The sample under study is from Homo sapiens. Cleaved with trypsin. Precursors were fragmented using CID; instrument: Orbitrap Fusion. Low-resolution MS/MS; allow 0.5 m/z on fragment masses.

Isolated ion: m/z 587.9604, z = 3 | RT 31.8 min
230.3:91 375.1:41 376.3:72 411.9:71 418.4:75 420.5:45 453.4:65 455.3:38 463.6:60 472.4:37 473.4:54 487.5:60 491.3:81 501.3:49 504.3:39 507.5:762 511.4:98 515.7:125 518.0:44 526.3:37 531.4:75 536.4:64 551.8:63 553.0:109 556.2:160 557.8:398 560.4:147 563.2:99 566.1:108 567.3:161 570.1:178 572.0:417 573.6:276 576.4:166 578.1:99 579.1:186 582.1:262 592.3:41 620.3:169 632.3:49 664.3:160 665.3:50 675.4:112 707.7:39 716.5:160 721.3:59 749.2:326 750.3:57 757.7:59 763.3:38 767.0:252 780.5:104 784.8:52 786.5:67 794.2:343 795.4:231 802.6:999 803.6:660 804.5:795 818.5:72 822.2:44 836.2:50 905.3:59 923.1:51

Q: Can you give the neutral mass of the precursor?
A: Mass (neutral) 1760.859 Da, computed as (m/z − 1.00728) × 3.

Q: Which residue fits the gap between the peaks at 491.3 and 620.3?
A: A gap of 129.0 fits glutamate (E), residue mass 129.0.

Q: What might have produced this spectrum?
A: (+229.16)-TC(+57.02)EESSFC(+57.02)K(+229.16)R
Probability: 0.99

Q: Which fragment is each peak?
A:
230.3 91 unassigned
375.1 41 unassigned
376.3 72 unassigned
411.9 71 unassigned
418.4 75 unassigned
420.5 45 unassigned
453.4 65 unassigned
455.3 38 unassigned
463.6 60 unassigned
472.4 37 unassigned
473.4 54 unassigned
487.5 60 unassigned
491.3 81 b2
501.3 49 unassigned
504.3 39 unassigned
507.5 762 y6++
511.4 98 unassigned
515.7 125 unassigned
518.0 44 unassigned
526.3 37 unassigned
531.4 75 unassigned
536.4 64 unassigned
551.8 63 unassigned
553.0 109 unassigned
556.2 160 unassigned
557.8 398 unassigned
560.4 147 unassigned
563.2 99 unassigned
566.1 108 unassigned
567.3 161 unassigned
570.1 178 unassigned
572.0 417 y7++
573.6 276 unassigned
576.4 166 unassigned
578.1 99 unassigned
579.1 186 unassigned
582.1 262 parent-H2O+++
592.3 41 a3
620.3 169 b3
632.3 49 unassigned
664.3 160 unassigned
665.3 50 unassigned
675.4 112 y3-NH3
707.7 39 unassigned
716.5 160 y9++
721.3 59 unassigned
749.2 326 b4
750.3 57 b4 isotope
757.7 59 unassigned
763.3 38 unassigned
767.0 252 unassigned
780.5 104 unassigned
784.8 52 unassigned
786.5 67 unassigned
794.2 343 b9++
795.4 231 unassigned
802.6 999 unassigned
803.6 660 unassigned
804.5 795 unassigned
818.5 72 unassigned
822.2 44 unassigned
836.2 50 unassigned
905.3 59 unassigned
923.1 51 unassigned

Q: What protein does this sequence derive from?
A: Neutral alpha-glucosidase AB (GANAB, Q14697), residues 40 to 49.

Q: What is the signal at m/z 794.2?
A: Identity of m/z 794.2: b9++ - the first 9 residues (TCEESSFCK), charge 2+.